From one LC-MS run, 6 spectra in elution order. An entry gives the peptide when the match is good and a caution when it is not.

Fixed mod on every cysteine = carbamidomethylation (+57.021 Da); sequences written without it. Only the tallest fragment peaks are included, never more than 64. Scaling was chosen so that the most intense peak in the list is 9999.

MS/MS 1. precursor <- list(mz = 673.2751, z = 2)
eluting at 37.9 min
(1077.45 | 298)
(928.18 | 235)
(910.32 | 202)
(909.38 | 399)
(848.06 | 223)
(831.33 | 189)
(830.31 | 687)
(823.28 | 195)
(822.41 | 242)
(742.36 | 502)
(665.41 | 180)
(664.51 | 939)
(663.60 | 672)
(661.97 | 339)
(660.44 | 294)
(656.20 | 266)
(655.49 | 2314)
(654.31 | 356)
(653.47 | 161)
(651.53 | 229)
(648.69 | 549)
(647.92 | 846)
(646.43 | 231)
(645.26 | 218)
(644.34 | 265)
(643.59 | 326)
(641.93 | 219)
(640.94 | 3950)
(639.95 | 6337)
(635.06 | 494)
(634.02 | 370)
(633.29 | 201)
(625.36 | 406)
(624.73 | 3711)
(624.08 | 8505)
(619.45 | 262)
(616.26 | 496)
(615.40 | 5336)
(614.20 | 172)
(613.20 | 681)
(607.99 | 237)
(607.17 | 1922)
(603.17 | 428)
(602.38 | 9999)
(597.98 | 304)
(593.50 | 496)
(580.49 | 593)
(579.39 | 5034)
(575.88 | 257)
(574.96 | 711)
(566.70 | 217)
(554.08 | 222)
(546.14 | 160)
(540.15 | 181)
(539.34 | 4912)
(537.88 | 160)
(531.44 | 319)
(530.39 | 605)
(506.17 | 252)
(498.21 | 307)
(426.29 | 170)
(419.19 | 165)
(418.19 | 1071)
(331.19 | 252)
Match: S(ph)TPAS(ph)PVQSPSK, probability 0.50; ST(ph)PAS(ph)PVQSPSK, probability 0.40; S(ph)TPASPVQS(ph)PSK, probability 0.05
The peaks do not settle the modification site.
Peak identities under the best match:
(1077.45 | 298) (y10)
(928.18 | 235) (b8)
(910.32 | 202) (unknown)
(909.38 | 399) (y8)
(848.06 | 223) (unknown)
(831.33 | 189) (b8-H3PO4 M+1)
(830.31 | 687) (b8-H3PO4)
(823.28 | 195) (unknown)
(822.41 | 242) (unknown)
(742.36 | 502) (y7)
(665.41 | 180) (unknown)
(664.51 | 939) (precursor-H2O^2+)
(663.60 | 672) (unknown)
(661.97 | 339) (unknown)
(660.44 | 294) (unknown)
(656.20 | 266) (unknown)
(655.49 | 2314) (unknown)
(654.31 | 356) (unknown)
(653.47 | 161) (unknown)
(651.53 | 229) (unknown)
(648.69 | 549) (unknown)
(647.92 | 846) (unknown)
(646.43 | 231) (unknown)
(645.26 | 218) (unknown)
(644.34 | 265) (unknown)
(643.59 | 326) (unknown)
(641.93 | 219) (unknown)
(640.94 | 3950) (unknown)
(639.95 | 6337) (unknown)
(635.06 | 494) (unknown)
(634.02 | 370) (unknown)
(633.29 | 201) (unknown)
(625.36 | 406) (unknown)
(624.73 | 3711) (unknown)
(624.08 | 8505) (precursor-H3PO4^2+)
(619.45 | 262) (unknown)
(616.26 | 496) (unknown)
(615.40 | 5336) (unknown)
(614.20 | 172) (unknown)
(613.20 | 681) (unknown)
(607.99 | 237) (unknown)
(607.17 | 1922) (unknown)
(603.17 | 428) (unknown)
(602.38 | 9999) (unknown)
(597.98 | 304) (unknown)
(593.50 | 496) (unknown)
(580.49 | 593) (unknown)
(579.39 | 5034) (unknown)
(575.88 | 257) (unknown)
(574.96 | 711) (unknown)
(566.70 | 217) (unknown)
(554.08 | 222) (unknown)
(546.14 | 160) (unknown)
(540.15 | 181) (unknown)
(539.34 | 4912) (y10^2+)
(537.88 | 160) (unknown)
(531.44 | 319) (unknown)
(530.39 | 605) (unknown)
(506.17 | 252) (b5-H3PO4)
(498.21 | 307) (unknown)
(426.29 | 170) (unknown)
(419.19 | 165) (unknown)
(418.19 | 1071) (y4)
(331.19 | 252) (y3)

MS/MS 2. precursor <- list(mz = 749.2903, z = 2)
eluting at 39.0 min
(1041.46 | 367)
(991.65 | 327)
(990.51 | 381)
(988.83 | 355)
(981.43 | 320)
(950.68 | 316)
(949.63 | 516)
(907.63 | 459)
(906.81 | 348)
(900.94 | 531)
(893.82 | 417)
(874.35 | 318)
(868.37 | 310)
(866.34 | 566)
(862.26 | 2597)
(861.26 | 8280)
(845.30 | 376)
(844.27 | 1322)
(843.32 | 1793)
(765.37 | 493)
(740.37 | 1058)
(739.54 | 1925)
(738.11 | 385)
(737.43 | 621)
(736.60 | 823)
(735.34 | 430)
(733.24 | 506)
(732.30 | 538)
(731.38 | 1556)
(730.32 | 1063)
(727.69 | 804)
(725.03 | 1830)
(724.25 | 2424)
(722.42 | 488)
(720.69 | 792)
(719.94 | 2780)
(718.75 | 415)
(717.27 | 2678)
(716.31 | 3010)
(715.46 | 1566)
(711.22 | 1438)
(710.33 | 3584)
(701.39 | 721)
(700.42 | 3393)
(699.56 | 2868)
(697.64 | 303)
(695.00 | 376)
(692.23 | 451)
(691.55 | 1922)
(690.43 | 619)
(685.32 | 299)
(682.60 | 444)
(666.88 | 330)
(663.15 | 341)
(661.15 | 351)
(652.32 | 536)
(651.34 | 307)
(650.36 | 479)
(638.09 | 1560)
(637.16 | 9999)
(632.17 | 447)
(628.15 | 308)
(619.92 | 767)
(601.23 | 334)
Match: TSDVNDTQPPQS(ph)E, probability 0.90
Monoisotopic mass: 1496.5668 Da | Precursor mass error: -0.5 ppm | Cleavages seen: 4 of 12
Peak identities:
(1041.46 | 367) (unknown)
(991.65 | 327) (unknown)
(990.51 | 381) (unknown)
(988.83 | 355) (unknown)
(981.43 | 320) (y8)
(950.68 | 316) (unknown)
(949.63 | 516) (unknown)
(907.63 | 459) (unknown)
(906.81 | 348) (unknown)
(900.94 | 531) (unknown)
(893.82 | 417) (unknown)
(874.35 | 318) (unknown)
(868.37 | 310) (unknown)
(866.34 | 566) (y7)
(862.26 | 2597) (b8 M+1)
(861.26 | 8280) (b8)
(845.30 | 376) (unknown)
(844.27 | 1322) (unknown)
(843.32 | 1793) (b8-H2O)
(765.37 | 493) (y6)
(740.37 | 1058) (unknown)
(739.54 | 1925) (unknown)
(738.11 | 385) (unknown)
(737.43 | 621) (unknown)
(736.60 | 823) (unknown)
(735.34 | 430) (unknown)
(733.24 | 506) (unknown)
(732.30 | 538) (unknown)
(731.38 | 1556) (unknown)
(730.32 | 1063) (unknown)
(727.69 | 804) (unknown)
(725.03 | 1830) (unknown)
(724.25 | 2424) (unknown)
(722.42 | 488) (unknown)
(720.69 | 792) (unknown)
(719.94 | 2780) (unknown)
(718.75 | 415) (unknown)
(717.27 | 2678) (unknown)
(716.31 | 3010) (b7-NH3)
(715.46 | 1566) (unknown)
(711.22 | 1438) (unknown)
(710.33 | 3584) (unknown)
(701.39 | 721) (unknown)
(700.42 | 3393) (precursor-H3PO4^2+)
(699.56 | 2868) (unknown)
(697.64 | 303) (unknown)
(695.00 | 376) (unknown)
(692.23 | 451) (unknown)
(691.55 | 1922) (unknown)
(690.43 | 619) (unknown)
(685.32 | 299) (unknown)
(682.60 | 444) (unknown)
(666.88 | 330) (unknown)
(663.15 | 341) (unknown)
(661.15 | 351) (unknown)
(652.32 | 536) (unknown)
(651.34 | 307) (unknown)
(650.36 | 479) (unknown)
(638.09 | 1560) (y5 M+1)
(637.16 | 9999) (y5)
(632.17 | 447) (b6)
(628.15 | 308) (unknown)
(619.92 | 767) (unknown)
(601.23 | 334) (unknown)

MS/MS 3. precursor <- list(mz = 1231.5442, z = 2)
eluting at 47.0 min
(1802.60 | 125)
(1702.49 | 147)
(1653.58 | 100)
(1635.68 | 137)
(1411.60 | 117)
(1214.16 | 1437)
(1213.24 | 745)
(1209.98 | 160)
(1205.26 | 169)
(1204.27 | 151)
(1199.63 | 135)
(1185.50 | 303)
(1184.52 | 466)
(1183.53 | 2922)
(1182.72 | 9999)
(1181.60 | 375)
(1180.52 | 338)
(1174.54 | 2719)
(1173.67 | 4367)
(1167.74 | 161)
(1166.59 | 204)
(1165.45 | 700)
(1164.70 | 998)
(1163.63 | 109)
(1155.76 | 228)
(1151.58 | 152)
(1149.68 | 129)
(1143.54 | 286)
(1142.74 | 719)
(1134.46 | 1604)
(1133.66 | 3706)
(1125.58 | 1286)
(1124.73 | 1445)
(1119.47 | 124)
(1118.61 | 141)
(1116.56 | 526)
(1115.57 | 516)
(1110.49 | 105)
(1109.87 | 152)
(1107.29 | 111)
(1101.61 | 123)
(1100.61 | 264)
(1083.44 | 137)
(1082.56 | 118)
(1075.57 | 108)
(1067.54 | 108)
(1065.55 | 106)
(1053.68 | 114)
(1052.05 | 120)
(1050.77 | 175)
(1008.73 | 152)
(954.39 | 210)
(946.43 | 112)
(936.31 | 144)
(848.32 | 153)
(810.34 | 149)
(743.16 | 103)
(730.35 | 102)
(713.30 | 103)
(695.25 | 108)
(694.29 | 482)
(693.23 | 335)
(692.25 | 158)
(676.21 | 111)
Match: DKTESVTSGPLS(ph)PEGSPSKS(ph)PSK, probability 0.55; DKTESVTSGPLS(ph)PEGS(ph)PSKSPSK, probability 0.15; DKTESVTSGPLS(ph)PEGSPSKSPS(ph)K, probability 0.15; DKTESVTSGPLS(ph)PEGSPS(ph)KSPSK, probability 0.10
The peaks do not settle the modification site.
Peak identities under the best match:
(1802.60 | 125) (unknown)
(1702.49 | 147) (unknown)
(1653.58 | 100) (unknown)
(1635.68 | 137) (unknown)
(1411.60 | 117) (unknown)
(1214.16 | 1437) (unknown)
(1213.24 | 745) (unknown)
(1209.98 | 160) (unknown)
(1205.26 | 169) (unknown)
(1204.27 | 151) (unknown)
(1199.63 | 135) (unknown)
(1185.50 | 303) (unknown)
(1184.52 | 466) (unknown)
(1183.53 | 2922) (unknown)
(1182.72 | 9999) (precursor-H3PO4^2+)
(1181.60 | 375) (unknown)
(1180.52 | 338) (y11)
(1174.54 | 2719) (unknown)
(1173.67 | 4367) (y22^2+)
(1167.74 | 161) (unknown)
(1166.59 | 204) (unknown)
(1165.45 | 700) (unknown)
(1164.70 | 998) (unknown)
(1163.63 | 109) (unknown)
(1155.76 | 228) (unknown)
(1151.58 | 152) (unknown)
(1149.68 | 129) (unknown)
(1143.54 | 286) (unknown)
(1142.74 | 719) (unknown)
(1134.46 | 1604) (unknown)
(1133.66 | 3706) (unknown)
(1125.58 | 1286) (unknown)
(1124.73 | 1445) (unknown)
(1119.47 | 124) (unknown)
(1118.61 | 141) (unknown)
(1116.56 | 526) (unknown)
(1115.57 | 516) (b11)
(1110.49 | 105) (unknown)
(1109.87 | 152) (unknown)
(1107.29 | 111) (unknown)
(1101.61 | 123) (unknown)
(1100.61 | 264) (unknown)
(1083.44 | 137) (unknown)
(1082.56 | 118) (y11-H3PO4)
(1075.57 | 108) (unknown)
(1067.54 | 108) (unknown)
(1065.55 | 106) (unknown)
(1053.68 | 114) (unknown)
(1052.05 | 120) (unknown)
(1050.77 | 175) (unknown)
(1008.73 | 152) (unknown)
(954.39 | 210) (y9)
(946.43 | 112) (unknown)
(936.31 | 144) (unknown)
(848.32 | 153) (unknown)
(810.34 | 149) (unknown)
(743.16 | 103) (unknown)
(730.35 | 102) (unknown)
(713.30 | 103) (unknown)
(695.25 | 108) (unknown)
(694.29 | 482) (unknown)
(693.23 | 335) (unknown)
(692.25 | 158) (unknown)
(676.21 | 111) (unknown)

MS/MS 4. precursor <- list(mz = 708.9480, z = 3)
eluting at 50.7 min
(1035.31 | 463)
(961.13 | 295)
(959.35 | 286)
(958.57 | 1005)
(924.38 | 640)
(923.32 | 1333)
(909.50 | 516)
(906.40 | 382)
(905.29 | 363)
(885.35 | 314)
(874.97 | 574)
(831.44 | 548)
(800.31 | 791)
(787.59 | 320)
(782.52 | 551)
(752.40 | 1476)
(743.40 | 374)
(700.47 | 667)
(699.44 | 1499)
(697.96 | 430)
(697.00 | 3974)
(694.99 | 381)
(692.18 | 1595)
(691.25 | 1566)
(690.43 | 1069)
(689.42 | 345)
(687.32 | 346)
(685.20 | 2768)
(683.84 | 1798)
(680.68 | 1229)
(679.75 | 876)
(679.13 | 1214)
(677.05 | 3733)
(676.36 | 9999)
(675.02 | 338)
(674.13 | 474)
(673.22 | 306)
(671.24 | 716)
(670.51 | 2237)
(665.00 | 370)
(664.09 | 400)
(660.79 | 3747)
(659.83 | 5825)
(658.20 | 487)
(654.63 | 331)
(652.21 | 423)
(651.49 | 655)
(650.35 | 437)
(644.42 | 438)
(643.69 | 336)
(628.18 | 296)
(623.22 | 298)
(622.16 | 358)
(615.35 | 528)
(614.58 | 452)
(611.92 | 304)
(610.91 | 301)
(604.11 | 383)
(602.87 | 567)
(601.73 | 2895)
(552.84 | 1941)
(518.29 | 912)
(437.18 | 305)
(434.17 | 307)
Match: DYNASASTIS(ph)PPSSM(ox)EEDK, probability 0.90
Monoisotopic mass: 2123.8242 Da | Precursor mass error: -1.0 ppm | Cleavages seen: 4 of 18
Peak identities:
(1035.31 | 463) (y9)
(961.13 | 295) (unknown)
(959.35 | 286) (unknown)
(958.57 | 1005) (unknown)
(924.38 | 640) (b9 M+1)
(923.32 | 1333) (b9)
(909.50 | 516) (unknown)
(906.40 | 382) (unknown)
(905.29 | 363) (unknown)
(885.35 | 314) (unknown)
(874.97 | 574) (unknown)
(831.44 | 548) (y15^2+)
(800.31 | 791) (unknown)
(787.59 | 320) (unknown)
(782.52 | 551) (unknown)
(752.40 | 1476) (y13^2+)
(743.40 | 374) (unknown)
(700.47 | 667) (unknown)
(699.44 | 1499) (unknown)
(697.96 | 430) (unknown)
(697.00 | 3974) (unknown)
(694.99 | 381) (unknown)
(692.18 | 1595) (b7-NH3)
(691.25 | 1566) (b7-H2O)
(690.43 | 1069) (unknown)
(689.42 | 345) (unknown)
(687.32 | 346) (unknown)
(685.20 | 2768) (unknown)
(683.84 | 1798) (unknown)
(680.68 | 1229) (b14-H3PO4^2+)
(679.75 | 876) (unknown)
(679.13 | 1214) (unknown)
(677.05 | 3733) (unknown)
(676.36 | 9999) (precursor-H3PO4^3+)
(675.02 | 338) (unknown)
(674.13 | 474) (unknown)
(673.22 | 306) (unknown)
(671.24 | 716) (unknown)
(670.51 | 2237) (unknown)
(665.00 | 370) (unknown)
(664.09 | 400) (unknown)
(660.79 | 3747) (unknown)
(659.83 | 5825) (y12-H3PO4^2+)
(658.20 | 487) (unknown)
(654.63 | 331) (unknown)
(652.21 | 423) (unknown)
(651.49 | 655) (unknown)
(650.35 | 437) (unknown)
(644.42 | 438) (unknown)
(643.69 | 336) (unknown)
(628.18 | 296) (unknown)
(623.22 | 298) (unknown)
(622.16 | 358) (b6)
(615.35 | 528) (unknown)
(614.58 | 452) (unknown)
(611.92 | 304) (unknown)
(610.91 | 301) (unknown)
(604.11 | 383) (unknown)
(602.87 | 567) (unknown)
(601.73 | 2895) (y10^2+)
(552.84 | 1941) (y10-H3PO4^2+)
(518.29 | 912) (y9^2+)
(437.18 | 305) (unknown)
(434.17 | 307) (unknown)

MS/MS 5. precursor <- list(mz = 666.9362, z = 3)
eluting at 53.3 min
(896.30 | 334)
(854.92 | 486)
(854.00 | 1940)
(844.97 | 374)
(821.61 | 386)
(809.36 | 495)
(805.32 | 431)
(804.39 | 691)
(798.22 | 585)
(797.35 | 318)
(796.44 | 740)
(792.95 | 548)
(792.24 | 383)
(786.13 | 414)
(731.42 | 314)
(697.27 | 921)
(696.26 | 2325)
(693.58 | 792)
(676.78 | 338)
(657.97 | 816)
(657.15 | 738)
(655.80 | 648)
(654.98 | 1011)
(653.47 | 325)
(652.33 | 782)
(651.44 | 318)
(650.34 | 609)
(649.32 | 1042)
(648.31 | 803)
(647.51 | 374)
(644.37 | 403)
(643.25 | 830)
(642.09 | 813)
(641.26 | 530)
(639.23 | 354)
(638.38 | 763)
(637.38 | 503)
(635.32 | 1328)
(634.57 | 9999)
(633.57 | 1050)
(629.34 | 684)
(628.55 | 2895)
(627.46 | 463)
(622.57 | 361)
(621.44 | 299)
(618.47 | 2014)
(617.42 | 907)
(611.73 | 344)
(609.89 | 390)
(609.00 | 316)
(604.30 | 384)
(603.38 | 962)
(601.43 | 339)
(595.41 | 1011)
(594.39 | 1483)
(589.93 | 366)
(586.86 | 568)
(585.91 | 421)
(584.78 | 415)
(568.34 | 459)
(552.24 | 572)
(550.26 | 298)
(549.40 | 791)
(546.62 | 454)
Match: YEDNKGS(ph)NDSIFDSEAK, probability 0.85
Monoisotopic mass: 1997.7892 Da | Precursor mass error: -1.2 ppm | Cleavages seen: 3 of 16
Peak identities:
(896.30 | 334) (unknown)
(854.92 | 486) (unknown)
(854.00 | 1940) (y15^2+)
(844.97 | 374) (unknown)
(821.61 | 386) (unknown)
(809.36 | 495) (y7)
(805.32 | 431) (unknown)
(804.39 | 691) (unknown)
(798.22 | 585) (unknown)
(797.35 | 318) (unknown)
(796.44 | 740) (unknown)
(792.95 | 548) (unknown)
(792.24 | 383) (unknown)
(786.13 | 414) (unknown)
(731.42 | 314) (unknown)
(697.27 | 921) (y6 M+1)
(696.26 | 2325) (y6)
(693.58 | 792) (unknown)
(676.78 | 338) (unknown)
(657.97 | 816) (unknown)
(657.15 | 738) (unknown)
(655.80 | 648) (unknown)
(654.98 | 1011) (unknown)
(653.47 | 325) (unknown)
(652.33 | 782) (unknown)
(651.44 | 318) (unknown)
(650.34 | 609) (unknown)
(649.32 | 1042) (unknown)
(648.31 | 803) (unknown)
(647.51 | 374) (unknown)
(644.37 | 403) (unknown)
(643.25 | 830) (b11-H2O^2+)
(642.09 | 813) (unknown)
(641.26 | 530) (unknown)
(639.23 | 354) (unknown)
(638.38 | 763) (unknown)
(637.38 | 503) (unknown)
(635.32 | 1328) (unknown)
(634.57 | 9999) (precursor-H3PO4^3+)
(633.57 | 1050) (unknown)
(629.34 | 684) (unknown)
(628.55 | 2895) (unknown)
(627.46 | 463) (unknown)
(622.57 | 361) (unknown)
(621.44 | 299) (unknown)
(618.47 | 2014) (unknown)
(617.42 | 907) (unknown)
(611.73 | 344) (unknown)
(609.89 | 390) (unknown)
(609.00 | 316) (unknown)
(604.30 | 384) (unknown)
(603.38 | 962) (b11-H3PO4^2+)
(601.43 | 339) (unknown)
(595.41 | 1011) (unknown)
(594.39 | 1483) (unknown)
(589.93 | 366) (unknown)
(586.86 | 568) (unknown)
(585.91 | 421) (unknown)
(584.78 | 415) (unknown)
(568.34 | 459) (unknown)
(552.24 | 572) (unknown)
(550.26 | 298) (unknown)
(549.40 | 791) (unknown)
(546.62 | 454) (unknown)

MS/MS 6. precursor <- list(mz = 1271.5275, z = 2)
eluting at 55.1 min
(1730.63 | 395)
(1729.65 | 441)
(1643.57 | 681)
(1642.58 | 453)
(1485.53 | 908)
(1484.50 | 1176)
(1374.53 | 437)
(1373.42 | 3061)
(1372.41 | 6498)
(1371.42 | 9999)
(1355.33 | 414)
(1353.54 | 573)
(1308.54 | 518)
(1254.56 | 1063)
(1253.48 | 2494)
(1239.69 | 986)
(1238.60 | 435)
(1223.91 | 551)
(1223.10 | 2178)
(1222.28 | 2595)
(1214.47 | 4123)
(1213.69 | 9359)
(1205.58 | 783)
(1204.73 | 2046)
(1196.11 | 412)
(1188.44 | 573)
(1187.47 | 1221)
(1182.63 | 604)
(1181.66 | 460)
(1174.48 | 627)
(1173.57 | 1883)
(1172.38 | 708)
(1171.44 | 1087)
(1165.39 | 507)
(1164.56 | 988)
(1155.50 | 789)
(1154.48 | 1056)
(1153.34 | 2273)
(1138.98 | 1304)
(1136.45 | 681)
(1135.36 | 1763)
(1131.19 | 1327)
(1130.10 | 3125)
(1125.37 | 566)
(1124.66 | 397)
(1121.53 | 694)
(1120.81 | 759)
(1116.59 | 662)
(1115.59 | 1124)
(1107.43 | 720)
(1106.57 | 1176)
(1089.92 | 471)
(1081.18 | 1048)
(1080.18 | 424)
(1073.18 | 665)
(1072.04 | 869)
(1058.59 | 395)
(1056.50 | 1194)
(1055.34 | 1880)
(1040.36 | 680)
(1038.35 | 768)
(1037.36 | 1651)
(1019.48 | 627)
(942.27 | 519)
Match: TLSQS(ph)SESGTLPSGPPGHTM(ox)EVSC, probability 0.40; TLSQSS(ph)ESGTLPSGPPGHTM(ox)EVSC, probability 0.35; TLS(ph)QSSESGTLPSGPPGHTM(ox)EVSC, probability 0.10; TLSQSSES(ph)GTLPSGPPGHTM(ox)EVSC, probability 0.10
The peaks do not settle the modification site.
Peak identities under the best match:
(1730.63 | 395) (y17 M+1)
(1729.65 | 441) (y17)
(1643.57 | 681) (unknown)
(1642.58 | 453) (y16)
(1485.53 | 908) (y14 M+1)
(1484.50 | 1176) (y14)
(1374.53 | 437) (unknown)
(1373.42 | 3061) (unknown)
(1372.41 | 6498) (y13 M+1)
(1371.42 | 9999) (y13)
(1355.33 | 414) (b13)
(1353.54 | 573) (y13-H2O)
(1308.54 | 518) (unknown)
(1254.56 | 1063) (unknown)
(1253.48 | 2494) (unknown)
(1239.69 | 986) (unknown)
(1238.60 | 435) (unknown)
(1223.91 | 551) (unknown)
(1223.10 | 2178) (unknown)
(1222.28 | 2595) (precursor-H3PO4^2+)
(1214.47 | 4123) (unknown)
(1213.69 | 9359) (unknown)
(1205.58 | 783) (unknown)
(1204.73 | 2046) (unknown)
(1196.11 | 412) (unknown)
(1188.44 | 573) (y11 M+1)
(1187.47 | 1221) (y11)
(1182.63 | 604) (unknown)
(1181.66 | 460) (unknown)
(1174.48 | 627) (unknown)
(1173.57 | 1883) (unknown)
(1172.38 | 708) (b11 M+1)
(1171.44 | 1087) (b11)
(1165.39 | 507) (unknown)
(1164.56 | 988) (y22^2+)
(1155.50 | 789) (unknown)
(1154.48 | 1056) (unknown)
(1153.34 | 2273) (b11-H2O)
(1138.98 | 1304) (b22^2+)
(1136.45 | 681) (unknown)
(1135.36 | 1763) (unknown)
(1131.19 | 1327) (y10 M+1)
(1130.10 | 3125) (y10)
(1125.37 | 566) (unknown)
(1124.66 | 397) (unknown)
(1121.53 | 694) (unknown)
(1120.81 | 759) (y21^2+)
(1116.59 | 662) (unknown)
(1115.59 | 1124) (y22-H3PO4^2+)
(1107.43 | 720) (unknown)
(1106.57 | 1176) (unknown)
(1089.92 | 471) (unknown)
(1081.18 | 1048) (unknown)
(1080.18 | 424) (unknown)
(1073.18 | 665) (unknown)
(1072.04 | 869) (y21-H3PO4^2+)
(1058.59 | 395) (unknown)
(1056.50 | 1194) (unknown)
(1055.34 | 1880) (unknown)
(1040.36 | 680) (unknown)
(1038.35 | 768) (unknown)
(1037.36 | 1651) (unknown)
(1019.48 | 627) (unknown)
(942.27 | 519) (unknown)

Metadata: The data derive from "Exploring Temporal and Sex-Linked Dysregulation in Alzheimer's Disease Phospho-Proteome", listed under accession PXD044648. The biological material was derived from Mus musculus. Recorded for this sample: material: hippocampus; time: 9 months of age; extract: TiO2-enriched phosphopeptides. Peptides were produced with trypsin as the protease. Fragmentation was carried out by CID, with LTQ Orbitrap Elite as the instrument. Fragment tolerance: 0.5 m/z.